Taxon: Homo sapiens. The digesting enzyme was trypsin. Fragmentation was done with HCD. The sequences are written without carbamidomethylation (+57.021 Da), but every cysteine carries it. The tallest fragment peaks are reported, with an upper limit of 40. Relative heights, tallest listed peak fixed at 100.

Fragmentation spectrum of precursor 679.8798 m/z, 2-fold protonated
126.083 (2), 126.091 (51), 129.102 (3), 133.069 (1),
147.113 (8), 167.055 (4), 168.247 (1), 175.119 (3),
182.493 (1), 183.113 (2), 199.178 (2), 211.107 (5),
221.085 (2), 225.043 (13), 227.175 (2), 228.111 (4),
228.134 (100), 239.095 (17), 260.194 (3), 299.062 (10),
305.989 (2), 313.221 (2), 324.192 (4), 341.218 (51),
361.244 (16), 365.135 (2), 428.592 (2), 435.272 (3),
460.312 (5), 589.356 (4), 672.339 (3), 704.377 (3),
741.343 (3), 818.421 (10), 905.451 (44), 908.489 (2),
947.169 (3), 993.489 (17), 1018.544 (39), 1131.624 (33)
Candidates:
- [Acetyl]-GKLLSNDEVTIK	98%
PTMs: acetylation on the N-terminus | Calculated mass: 1357.7453 Da | Mass error: -0.2 ppm | Explained intensity: 69% | From protein: Protein TFG (TFG, Q92734) | Location: 46-57 | Species: Homo sapiens | Precursor neutral mass: 1357.745 Da
Peak identities: y1 (147.113), y2 (260.194), y3 (361.244), y4 (460.312), y5 (589.356), y6 (704.377), y7 (818.421), y8 (905.451), y9 (1018.544), y10 (1131.624), b2 (228.134), b3 (341.218), y1-H2O (129.102), b2-NH3 (211.107), b3-NH3 (324.192), a3 (313.221), int. LL (227.175)